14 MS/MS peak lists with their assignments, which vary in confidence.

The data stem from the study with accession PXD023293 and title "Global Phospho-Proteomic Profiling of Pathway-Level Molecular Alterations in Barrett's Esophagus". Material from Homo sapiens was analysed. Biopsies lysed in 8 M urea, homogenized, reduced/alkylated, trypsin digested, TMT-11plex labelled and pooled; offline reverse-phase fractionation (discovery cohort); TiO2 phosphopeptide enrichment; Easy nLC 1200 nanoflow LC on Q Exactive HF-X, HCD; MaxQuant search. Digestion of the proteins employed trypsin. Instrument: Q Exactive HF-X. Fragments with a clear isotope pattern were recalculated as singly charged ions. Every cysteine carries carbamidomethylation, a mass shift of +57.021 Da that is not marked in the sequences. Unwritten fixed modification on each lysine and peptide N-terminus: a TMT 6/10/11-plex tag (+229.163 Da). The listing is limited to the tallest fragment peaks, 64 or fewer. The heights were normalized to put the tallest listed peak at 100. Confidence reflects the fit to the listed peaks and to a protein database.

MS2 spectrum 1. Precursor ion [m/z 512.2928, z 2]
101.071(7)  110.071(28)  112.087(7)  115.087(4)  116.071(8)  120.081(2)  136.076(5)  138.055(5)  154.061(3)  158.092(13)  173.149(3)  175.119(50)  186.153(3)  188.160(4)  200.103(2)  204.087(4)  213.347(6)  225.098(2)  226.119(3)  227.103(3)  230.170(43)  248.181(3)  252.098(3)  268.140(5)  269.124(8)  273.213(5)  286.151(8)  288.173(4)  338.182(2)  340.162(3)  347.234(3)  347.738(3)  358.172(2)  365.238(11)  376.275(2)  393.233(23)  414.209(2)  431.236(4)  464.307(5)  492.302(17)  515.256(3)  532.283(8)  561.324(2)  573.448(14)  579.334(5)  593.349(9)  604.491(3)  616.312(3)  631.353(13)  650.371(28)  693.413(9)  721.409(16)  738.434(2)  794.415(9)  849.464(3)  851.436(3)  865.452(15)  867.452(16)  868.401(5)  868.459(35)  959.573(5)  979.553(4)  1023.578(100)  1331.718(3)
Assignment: YVTGAQR, 0.85; else anything else, 0.15
Chemical formula: C42[13C]4H75N12[15N]O13
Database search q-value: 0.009
Organism: Homo sapiens
Marked peaks:
immonium Q: 101.071
immonium R-NH3: 112.087
immonium Y: 136.076
y1-NH3: 158.092
y1: 175.119
tag ion: 230.170
y2-NH3: 286.151
internal TGAQ: 358.172
a1: 365.238
b1: 393.233
y4-NH3: 414.209
y4: 431.236
a2: 464.307
b2: 492.302
y5-NH3: 515.256
y5: 532.283
b3: 593.349
y6: 631.353
b4: 650.371
a5: 693.413
b5: 721.409
b6: 849.464
precursor: 1023.578

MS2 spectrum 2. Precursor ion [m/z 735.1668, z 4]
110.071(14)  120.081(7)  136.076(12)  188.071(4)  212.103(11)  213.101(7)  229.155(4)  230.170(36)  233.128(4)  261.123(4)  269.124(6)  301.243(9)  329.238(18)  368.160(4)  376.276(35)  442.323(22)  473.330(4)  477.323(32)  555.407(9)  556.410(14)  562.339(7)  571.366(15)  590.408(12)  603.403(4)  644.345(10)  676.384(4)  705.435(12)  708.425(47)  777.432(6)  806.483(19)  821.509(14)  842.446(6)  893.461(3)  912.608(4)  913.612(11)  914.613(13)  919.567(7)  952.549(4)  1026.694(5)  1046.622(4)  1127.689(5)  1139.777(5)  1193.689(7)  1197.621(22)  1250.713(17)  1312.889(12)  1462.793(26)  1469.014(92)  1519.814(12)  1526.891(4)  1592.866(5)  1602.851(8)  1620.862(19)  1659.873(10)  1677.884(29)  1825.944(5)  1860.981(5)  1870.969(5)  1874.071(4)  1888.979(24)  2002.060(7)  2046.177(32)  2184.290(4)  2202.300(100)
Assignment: unknown

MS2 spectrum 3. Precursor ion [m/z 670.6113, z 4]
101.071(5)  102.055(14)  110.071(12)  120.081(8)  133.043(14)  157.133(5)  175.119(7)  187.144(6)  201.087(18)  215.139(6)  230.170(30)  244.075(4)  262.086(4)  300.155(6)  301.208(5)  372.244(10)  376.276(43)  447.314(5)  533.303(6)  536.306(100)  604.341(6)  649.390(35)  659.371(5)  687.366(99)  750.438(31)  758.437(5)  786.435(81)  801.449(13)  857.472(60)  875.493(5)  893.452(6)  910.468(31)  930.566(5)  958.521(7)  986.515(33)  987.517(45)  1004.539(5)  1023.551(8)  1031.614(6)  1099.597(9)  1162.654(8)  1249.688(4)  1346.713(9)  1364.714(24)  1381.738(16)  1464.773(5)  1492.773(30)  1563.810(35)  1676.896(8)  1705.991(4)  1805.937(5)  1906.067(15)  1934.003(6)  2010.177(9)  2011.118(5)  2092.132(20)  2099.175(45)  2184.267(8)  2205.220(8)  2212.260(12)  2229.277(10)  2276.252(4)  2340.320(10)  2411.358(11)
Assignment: unidentified

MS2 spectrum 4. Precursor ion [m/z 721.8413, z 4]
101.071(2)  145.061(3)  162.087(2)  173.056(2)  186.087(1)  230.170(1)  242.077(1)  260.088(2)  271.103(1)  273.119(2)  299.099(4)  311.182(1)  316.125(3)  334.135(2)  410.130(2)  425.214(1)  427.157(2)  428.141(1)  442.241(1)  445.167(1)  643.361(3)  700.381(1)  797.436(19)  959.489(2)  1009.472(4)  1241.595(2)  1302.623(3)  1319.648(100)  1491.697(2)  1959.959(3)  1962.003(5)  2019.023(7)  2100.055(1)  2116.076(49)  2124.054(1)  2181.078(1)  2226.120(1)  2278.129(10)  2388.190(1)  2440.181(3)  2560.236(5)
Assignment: none found

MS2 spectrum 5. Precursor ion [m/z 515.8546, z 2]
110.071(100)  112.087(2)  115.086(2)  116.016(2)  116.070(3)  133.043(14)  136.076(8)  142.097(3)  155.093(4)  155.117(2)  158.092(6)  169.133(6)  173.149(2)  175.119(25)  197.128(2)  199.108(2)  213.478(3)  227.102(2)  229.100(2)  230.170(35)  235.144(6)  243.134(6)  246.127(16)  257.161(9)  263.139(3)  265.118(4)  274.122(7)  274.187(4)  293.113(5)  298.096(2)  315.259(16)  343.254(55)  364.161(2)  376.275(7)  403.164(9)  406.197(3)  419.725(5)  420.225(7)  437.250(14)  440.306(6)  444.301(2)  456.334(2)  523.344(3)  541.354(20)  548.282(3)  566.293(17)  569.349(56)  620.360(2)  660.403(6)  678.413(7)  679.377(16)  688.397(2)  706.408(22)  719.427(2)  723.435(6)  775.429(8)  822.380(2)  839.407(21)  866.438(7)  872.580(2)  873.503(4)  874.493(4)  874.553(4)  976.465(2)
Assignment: no reliable match

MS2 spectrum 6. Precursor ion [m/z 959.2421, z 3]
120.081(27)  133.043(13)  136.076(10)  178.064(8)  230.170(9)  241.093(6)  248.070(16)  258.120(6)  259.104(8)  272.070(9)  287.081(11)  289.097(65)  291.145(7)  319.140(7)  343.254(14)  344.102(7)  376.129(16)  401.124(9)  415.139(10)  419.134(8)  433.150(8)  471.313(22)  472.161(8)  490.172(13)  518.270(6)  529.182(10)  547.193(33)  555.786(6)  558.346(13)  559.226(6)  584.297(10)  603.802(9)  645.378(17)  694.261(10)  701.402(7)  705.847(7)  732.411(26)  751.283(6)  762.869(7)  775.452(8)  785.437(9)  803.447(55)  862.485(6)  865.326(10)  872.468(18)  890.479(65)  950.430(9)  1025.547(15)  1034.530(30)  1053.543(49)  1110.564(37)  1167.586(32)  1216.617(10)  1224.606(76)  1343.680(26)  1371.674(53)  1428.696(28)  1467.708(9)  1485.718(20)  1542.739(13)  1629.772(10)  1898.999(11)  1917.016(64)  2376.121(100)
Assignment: no reliable match

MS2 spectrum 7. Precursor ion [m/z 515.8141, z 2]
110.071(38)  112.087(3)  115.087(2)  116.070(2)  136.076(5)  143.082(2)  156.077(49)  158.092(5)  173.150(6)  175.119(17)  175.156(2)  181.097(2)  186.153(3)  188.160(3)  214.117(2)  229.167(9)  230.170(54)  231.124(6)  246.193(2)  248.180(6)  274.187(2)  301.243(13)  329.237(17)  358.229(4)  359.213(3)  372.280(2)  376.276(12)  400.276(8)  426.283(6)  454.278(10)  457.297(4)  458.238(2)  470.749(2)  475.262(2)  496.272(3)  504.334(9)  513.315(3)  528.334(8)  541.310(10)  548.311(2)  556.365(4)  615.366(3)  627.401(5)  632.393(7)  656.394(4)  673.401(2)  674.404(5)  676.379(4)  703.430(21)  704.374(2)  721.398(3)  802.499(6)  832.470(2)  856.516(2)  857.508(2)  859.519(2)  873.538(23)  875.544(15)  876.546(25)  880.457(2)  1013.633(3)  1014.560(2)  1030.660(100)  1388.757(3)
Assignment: QVVAAGTR, 0.35; else anything else, 0.65
Marked peaks:
immonium R-NH3: 112.087
y1-NH3: 158.092
y1: 175.119
tag ion: 230.170
b1: 358.229
b2: 457.297
y5-NH3: 458.238
y5: 475.262
b3: 556.365
b4: 627.401
y7: 673.401
b7: 856.516

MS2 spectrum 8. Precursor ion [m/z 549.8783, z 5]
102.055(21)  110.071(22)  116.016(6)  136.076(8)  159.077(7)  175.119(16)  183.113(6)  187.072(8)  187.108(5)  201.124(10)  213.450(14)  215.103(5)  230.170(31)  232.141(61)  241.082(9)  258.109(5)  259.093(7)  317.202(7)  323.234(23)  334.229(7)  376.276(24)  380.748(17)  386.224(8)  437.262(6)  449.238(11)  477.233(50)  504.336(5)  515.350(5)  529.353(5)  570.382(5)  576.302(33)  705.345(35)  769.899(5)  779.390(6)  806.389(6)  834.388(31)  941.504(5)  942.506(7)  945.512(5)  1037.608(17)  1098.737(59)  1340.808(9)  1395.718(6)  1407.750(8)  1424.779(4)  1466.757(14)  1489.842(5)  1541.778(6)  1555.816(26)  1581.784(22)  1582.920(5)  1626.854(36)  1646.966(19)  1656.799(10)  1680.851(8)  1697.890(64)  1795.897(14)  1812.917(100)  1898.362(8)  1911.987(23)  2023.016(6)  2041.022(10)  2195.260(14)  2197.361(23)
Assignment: no confident match

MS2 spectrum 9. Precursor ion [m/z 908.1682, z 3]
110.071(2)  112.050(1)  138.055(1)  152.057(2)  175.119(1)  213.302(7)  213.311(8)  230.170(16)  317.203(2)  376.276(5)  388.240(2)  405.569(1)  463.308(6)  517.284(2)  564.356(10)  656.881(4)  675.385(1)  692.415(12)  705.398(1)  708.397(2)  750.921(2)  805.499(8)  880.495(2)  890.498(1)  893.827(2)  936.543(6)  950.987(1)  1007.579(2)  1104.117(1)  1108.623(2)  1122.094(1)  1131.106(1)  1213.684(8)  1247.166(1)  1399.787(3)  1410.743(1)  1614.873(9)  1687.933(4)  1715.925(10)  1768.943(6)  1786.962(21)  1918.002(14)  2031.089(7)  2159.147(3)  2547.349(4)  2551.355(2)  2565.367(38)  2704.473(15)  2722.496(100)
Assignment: not identified

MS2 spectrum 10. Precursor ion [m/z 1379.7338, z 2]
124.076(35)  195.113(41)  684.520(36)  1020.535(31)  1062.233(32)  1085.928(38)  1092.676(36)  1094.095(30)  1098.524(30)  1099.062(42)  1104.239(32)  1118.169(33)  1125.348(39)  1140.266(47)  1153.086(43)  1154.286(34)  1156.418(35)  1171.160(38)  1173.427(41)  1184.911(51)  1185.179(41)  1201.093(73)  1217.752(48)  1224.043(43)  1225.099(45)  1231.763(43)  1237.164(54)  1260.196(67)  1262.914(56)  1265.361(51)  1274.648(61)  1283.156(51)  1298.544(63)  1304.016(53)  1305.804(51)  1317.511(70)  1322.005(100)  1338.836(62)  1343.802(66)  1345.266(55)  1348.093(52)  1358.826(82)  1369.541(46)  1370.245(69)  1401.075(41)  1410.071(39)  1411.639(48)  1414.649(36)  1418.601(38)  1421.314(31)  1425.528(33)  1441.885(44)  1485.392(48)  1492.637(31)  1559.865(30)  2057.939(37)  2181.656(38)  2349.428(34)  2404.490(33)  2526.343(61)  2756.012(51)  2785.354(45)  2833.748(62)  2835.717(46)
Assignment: not identified

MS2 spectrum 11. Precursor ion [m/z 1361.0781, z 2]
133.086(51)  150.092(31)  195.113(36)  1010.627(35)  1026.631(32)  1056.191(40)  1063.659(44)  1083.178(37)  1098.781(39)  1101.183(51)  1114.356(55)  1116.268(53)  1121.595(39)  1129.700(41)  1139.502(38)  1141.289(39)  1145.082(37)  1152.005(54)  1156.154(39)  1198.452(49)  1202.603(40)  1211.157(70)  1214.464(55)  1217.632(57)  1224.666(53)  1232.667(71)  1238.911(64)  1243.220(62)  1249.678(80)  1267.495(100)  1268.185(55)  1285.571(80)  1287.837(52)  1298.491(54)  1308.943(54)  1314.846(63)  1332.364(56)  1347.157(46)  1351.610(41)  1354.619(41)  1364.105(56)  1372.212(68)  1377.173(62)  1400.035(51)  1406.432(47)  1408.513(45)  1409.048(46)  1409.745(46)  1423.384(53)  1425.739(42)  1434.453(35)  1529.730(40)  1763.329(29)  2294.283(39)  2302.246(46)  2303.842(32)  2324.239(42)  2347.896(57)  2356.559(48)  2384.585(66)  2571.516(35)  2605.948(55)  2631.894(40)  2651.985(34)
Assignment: unidentified

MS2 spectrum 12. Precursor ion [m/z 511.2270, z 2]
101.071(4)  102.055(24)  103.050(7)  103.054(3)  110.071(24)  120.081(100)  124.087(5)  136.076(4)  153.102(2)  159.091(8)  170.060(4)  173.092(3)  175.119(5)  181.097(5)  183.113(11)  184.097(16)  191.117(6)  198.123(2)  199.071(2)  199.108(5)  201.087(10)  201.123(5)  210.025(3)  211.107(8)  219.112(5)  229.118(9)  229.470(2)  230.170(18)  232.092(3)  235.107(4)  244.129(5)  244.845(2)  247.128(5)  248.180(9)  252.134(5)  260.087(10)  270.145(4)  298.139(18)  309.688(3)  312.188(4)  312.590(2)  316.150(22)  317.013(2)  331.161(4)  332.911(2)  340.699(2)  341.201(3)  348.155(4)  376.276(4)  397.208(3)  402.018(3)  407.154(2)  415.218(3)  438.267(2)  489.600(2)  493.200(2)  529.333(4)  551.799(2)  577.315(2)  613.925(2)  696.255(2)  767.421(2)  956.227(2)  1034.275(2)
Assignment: no peptide assigned

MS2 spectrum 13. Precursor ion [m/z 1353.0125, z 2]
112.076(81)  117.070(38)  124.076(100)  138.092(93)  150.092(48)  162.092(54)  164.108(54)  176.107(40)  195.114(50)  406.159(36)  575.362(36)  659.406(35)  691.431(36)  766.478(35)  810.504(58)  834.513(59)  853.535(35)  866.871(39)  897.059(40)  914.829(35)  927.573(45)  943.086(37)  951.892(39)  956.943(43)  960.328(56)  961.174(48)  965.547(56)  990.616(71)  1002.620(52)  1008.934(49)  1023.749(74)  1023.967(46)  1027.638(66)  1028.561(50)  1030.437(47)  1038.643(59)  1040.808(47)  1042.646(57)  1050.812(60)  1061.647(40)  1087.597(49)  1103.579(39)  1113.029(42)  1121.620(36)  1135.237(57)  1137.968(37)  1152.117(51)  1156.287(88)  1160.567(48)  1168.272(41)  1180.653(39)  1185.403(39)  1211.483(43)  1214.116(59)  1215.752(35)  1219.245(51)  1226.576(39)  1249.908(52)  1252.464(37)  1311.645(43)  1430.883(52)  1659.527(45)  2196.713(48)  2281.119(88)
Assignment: no reliable match

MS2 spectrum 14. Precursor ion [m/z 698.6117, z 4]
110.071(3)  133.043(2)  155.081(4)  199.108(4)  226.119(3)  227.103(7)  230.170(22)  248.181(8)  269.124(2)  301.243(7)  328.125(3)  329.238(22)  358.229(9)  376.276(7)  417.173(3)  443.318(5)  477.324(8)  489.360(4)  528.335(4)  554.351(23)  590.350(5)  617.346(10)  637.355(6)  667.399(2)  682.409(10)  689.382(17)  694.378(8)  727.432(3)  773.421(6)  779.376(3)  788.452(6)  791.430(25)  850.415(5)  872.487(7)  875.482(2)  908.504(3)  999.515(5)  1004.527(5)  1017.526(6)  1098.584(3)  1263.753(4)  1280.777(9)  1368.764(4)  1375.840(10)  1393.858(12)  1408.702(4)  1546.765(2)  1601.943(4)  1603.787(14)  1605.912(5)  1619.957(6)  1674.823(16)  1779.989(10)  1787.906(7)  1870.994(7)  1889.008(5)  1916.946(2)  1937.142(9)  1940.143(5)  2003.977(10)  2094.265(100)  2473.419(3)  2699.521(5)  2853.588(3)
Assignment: no peptide assigned